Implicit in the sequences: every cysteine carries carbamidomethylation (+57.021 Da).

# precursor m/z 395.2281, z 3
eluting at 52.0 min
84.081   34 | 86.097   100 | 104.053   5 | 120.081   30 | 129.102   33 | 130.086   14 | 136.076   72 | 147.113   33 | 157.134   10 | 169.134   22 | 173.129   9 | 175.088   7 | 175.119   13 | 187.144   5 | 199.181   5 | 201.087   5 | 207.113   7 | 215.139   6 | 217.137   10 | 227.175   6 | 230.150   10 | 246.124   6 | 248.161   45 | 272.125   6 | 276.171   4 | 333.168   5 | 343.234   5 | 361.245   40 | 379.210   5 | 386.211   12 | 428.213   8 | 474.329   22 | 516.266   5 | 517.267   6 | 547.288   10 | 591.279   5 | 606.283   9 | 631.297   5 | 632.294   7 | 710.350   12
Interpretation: FKAEAYILTK - high
Calculated monoisotopic mass: 1182.6649 Da; Explained intensity: 76%
Matched peaks: 147.113: y1, 248.161: y2, 361.245: y3, 474.329: y4, 276.171: b2, 547.288: b5, 710.350: b6, 129.102: y1-H2O, 130.086: y1-NH3, 230.150: y2-H2O, 343.234: y3-H2O, 187.144: int. LT-CO, 199.181: int. IL-CO, 201.087: int. AE, 215.139: int. LT, 227.175: int. IL, 272.125: int. AEA, 84.081: Imm-K-NH3, 86.097: Imm-L/I, 120.081: Imm-F, 136.076: Imm-Y

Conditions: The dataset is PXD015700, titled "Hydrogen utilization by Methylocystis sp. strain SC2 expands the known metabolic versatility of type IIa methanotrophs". Sample species: Methylocystis hydrogenophila. Conditions of this sample: strain: SC2; material: cells. Digestion enzyme: trypsin. The measurements were made on Q Exactive.